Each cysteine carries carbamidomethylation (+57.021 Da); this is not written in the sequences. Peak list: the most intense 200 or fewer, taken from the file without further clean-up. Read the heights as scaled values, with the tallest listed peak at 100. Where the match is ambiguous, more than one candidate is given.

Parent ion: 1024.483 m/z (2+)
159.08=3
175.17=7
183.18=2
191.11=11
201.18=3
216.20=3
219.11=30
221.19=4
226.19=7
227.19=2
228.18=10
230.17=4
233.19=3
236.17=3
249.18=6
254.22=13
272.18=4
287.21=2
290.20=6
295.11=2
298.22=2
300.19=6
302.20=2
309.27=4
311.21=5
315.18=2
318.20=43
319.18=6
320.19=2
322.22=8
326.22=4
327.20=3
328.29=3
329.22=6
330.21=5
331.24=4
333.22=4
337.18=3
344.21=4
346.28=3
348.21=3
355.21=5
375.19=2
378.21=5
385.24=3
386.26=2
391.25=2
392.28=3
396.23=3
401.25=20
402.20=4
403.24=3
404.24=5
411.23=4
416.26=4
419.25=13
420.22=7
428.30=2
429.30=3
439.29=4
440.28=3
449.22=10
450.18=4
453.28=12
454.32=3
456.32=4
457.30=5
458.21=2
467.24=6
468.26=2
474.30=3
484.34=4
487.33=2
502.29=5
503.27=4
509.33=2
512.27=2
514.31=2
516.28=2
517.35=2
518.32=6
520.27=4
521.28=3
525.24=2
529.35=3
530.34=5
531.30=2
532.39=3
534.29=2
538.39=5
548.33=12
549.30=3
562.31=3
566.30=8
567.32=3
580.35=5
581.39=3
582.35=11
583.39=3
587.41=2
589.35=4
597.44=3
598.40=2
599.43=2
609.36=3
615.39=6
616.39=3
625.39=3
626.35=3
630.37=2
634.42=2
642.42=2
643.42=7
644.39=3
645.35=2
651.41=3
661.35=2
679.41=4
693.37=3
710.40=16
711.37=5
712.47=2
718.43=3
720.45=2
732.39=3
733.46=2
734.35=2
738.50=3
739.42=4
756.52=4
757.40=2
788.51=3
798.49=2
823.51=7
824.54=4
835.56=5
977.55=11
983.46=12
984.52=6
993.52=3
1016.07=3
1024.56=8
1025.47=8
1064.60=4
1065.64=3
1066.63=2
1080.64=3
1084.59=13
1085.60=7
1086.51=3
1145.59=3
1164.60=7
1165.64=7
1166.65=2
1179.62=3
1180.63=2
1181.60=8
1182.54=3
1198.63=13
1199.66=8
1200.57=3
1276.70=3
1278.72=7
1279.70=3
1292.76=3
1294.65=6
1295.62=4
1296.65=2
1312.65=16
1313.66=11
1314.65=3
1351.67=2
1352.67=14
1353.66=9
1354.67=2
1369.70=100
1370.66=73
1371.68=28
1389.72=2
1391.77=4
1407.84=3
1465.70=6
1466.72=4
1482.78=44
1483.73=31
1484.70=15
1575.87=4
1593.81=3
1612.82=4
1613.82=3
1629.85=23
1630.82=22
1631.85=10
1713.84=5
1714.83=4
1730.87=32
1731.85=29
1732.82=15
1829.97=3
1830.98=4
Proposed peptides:
1. M[+15.9949]AVTFIGNNTCIQEMFR [0.90]
Elemental formula: C87H138N24O27S3 | Monoisotopic mass: 2046.9325 Da | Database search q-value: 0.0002 | Protein match: Tubulin beta chain (TB927.1.2330, Q4GYY6) | Neutral mass: 2046.951 Da | Residues whose order the peaks leave open: M1-A2
Fragment assignments:
- y11, 1369.70
- y11 isotope, 1370.66
- y12, 1482.78
- b3, 318.20
- y14, 1730.87
- y12 isotope, 1483.73
- b2, 219.11
- y14 isotope, 1731.85
- y13, 1629.85
- y13 isotope, 1630.82
- b4-H2O, 401.25
- y10, 1312.65
- y5, 710.40
- y11-NH3, 1352.67
- b4, 419.25
- y8, 1084.59
- y9, 1198.63
- y7, 983.46
- b5-H2O, 548.33
- y3, 453.28
- y10 isotope, 1313.66
- a2, 191.11
- y4, 582.35
- y11-NH3 isotope, 1353.66
- y9 isotope, 1199.66
- y9-NH3, 1181.60
- y2, 322.22
- b5, 566.30
- y8 isotope, 1085.60
- y6, 823.51
- y1, 175.17
- b3-H2O, 300.19
- a3, 290.20
- y10-H2O, 1294.65
- y12-NH3, 1465.70
- y7 isotope, 984.52
- y14-NH3, 1713.84
- y5 isotope, 711.37
- a5, 538.39
- b6, 679.41
- b4-H2O isotope, 402.20
- y14-NH3 isotope, 1714.83
- y6 isotope, 824.54
- y15 isotope, 1830.98
- y13-NH3, 1612.82
- y5-NH3, 693.37
- b2-H2O, 201.18
- b5-H2O isotope, 549.30
- b5 isotope, 567.32
- y15, 1829.97
- y9-NH3 isotope, 1182.54
- a6, 651.41
- y13-NH3 isotope, 1613.82
- y3 isotope, 454.32
- y4 isotope, 583.39
- b7-H2O, 718.43
- y11-H2O, 1351.67
- a4, 391.25

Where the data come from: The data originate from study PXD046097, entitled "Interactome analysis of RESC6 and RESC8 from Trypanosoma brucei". The sample originates from Trypanosoma brucei. Experimental condition: strain: procyclic form 29-13; material: mitochondrial extract; extract: streptavidin pulldown of biotinylated proteins; genotype: RESC6-TurboID, RESC14 RNAi. Enzymatic digestion was performed using trypsin. Acquisition details: instrument Orbitrap Fusion Lumos, fragmentation HCD. Fragment m/z values are accurate only to about 0.5.